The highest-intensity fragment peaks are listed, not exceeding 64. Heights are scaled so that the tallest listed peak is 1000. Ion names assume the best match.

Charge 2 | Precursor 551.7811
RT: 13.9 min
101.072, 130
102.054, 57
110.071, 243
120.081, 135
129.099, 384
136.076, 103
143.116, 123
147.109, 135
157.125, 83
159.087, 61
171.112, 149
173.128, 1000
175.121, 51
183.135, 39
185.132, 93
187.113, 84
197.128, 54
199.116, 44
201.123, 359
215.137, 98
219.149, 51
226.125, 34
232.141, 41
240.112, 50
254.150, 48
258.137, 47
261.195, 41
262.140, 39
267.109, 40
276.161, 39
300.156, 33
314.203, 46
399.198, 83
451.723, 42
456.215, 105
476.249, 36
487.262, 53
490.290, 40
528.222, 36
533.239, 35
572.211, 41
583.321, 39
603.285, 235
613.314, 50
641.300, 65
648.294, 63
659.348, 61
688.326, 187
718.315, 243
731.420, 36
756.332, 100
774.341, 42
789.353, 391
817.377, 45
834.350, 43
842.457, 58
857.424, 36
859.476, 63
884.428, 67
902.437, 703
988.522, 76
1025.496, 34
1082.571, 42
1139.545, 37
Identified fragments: 262.140: y2 | 399.198: y3 | 456.215: y4 | 603.285: y5 | 718.315: y6 | 789.353: y7 | 902.437: y8 | 451.723: y8²⁺ | 201.123: b2 | 314.203: b3 | 884.428: y8-H2O | 173.128: a2 | 300.156: internal-LAD | 110.071: imm. H | 120.081: imm. F
Hits:
1) TVLADFGHDK, probability 99%
Modified residues: none
Calculated monoisotopic mass: 1101.5455 Da
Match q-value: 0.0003
Measured neutral mass: 1101.548 Da
Order taken from the database: T1-V2, D9-K10

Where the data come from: Digestion enzyme: trypsin.